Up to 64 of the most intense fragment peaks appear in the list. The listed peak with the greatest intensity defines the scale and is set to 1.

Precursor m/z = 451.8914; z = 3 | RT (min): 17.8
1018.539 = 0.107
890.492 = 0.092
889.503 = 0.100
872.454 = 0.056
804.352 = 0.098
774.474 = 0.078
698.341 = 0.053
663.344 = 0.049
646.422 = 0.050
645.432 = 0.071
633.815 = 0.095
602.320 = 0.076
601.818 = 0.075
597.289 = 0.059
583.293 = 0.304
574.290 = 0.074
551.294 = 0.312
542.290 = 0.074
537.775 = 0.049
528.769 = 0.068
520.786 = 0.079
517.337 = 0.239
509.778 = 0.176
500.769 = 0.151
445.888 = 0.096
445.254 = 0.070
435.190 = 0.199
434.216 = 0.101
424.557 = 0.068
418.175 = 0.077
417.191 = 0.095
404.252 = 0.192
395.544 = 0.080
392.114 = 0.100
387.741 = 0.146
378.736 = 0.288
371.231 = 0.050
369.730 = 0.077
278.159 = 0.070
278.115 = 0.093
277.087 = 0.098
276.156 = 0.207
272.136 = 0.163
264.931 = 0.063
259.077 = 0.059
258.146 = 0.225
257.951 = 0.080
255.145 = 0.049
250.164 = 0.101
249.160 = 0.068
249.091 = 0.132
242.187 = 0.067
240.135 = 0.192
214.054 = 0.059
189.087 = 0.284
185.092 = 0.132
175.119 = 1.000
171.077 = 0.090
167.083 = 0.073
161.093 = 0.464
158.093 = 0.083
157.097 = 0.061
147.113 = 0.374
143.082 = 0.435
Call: STM(+15.99)EDEKLKEK [near certain, 99%]
Chemical formula: C55H96N14O23S | Monoisotopic mass: 1352.6493 Da | Precursor error: +2.2 ppm | Cleavages seen: 10 of 10 | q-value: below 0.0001 | Measured neutral mass: 1352.652 Da
Annotation: y1 at 147.113, y2 at 276.156, y3 at 404.252, y4 at 517.337, y5 at 645.432, y6 at 774.474, y6²⁺ at 387.741, y7 at 889.503, y7²⁺ at 445.254, y8 at 1018.539, y8²⁺ at 509.778, y9²⁺ at 583.293, y10²⁺ at 633.815, b2 at 189.087, y2-H2O at 258.146, y4-H2O²⁺ at 250.164, y6-H2O²⁺ at 378.736, y8-H2O²⁺ at 500.769, y9-CH4SO²⁺ at 551.294, y9-H2O²⁺ at 574.290, y10-CH4SO²⁺ at 601.818, b2-H2O at 171.077, a2 at 161.093, p-H2O³⁺ at 445.888, KL internal at 242.187, TM(+15.99) internal at 249.091, M(+15.99)E-H2O internal at 259.077, M(+15.99)E internal at 277.087, EKL internal at 371.231, M(+15.99)ED internal at 392.114, y10-CH4SO²⁺+i at 602.320

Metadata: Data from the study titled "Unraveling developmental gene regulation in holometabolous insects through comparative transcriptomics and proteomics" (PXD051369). Species sampled: Bombyx mori. Sample conditions: material: whole animal; time: pupa, day 3 post-pupation; stage: pupa. Peptides were generated by digestion with trypsin. Which instrument and fragmentation? Orbitrap Exploris 480 and HCD.